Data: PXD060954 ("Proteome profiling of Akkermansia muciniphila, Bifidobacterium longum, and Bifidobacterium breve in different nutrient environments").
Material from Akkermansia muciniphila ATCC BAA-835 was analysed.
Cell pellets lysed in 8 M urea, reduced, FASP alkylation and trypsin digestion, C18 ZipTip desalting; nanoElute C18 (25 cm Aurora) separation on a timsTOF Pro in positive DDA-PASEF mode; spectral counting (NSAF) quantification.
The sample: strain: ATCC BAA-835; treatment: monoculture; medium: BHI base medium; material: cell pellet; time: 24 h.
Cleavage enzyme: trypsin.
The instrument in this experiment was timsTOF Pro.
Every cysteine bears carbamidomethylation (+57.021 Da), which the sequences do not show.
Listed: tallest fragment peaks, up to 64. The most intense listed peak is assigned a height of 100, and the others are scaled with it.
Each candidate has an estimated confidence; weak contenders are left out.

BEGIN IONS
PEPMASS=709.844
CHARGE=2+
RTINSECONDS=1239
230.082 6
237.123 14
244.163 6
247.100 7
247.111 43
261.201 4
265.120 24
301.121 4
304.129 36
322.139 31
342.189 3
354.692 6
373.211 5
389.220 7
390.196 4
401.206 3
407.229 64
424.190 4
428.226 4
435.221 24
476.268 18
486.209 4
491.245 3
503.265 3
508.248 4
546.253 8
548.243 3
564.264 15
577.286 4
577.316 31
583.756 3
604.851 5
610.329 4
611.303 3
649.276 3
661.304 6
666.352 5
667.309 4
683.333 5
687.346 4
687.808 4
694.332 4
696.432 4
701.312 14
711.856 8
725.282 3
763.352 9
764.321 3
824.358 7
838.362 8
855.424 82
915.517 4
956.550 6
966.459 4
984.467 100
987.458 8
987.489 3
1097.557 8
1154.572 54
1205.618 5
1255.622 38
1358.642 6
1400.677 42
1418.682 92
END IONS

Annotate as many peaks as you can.
y8+ (984.467), p+ (1418.682), y7+ (855.424), a4+ (407.229), y10+ (1154.572), b2-H2O+ (247.111), y11+ (1255.622), b3-H2O+ (304.129), y5+ (577.316), b3+ (322.139), b4+ (435.221), b2+ (265.120), y4+ (476.268), b5+ (564.264), a2+ (237.123), y9+ (1097.557), b5-H2O+ (546.253), b7-H2O+ (824.358), y8-H2O+ (966.459)

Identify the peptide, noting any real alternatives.
YTGIEFMTSELK
Confidence in the match: confident

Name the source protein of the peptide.
Outer membrane autotransporter barrel domain protein (Amuc_0687, B2UPY9), residues 912 to 923.

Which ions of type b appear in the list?
b2, b3, b4 and b5.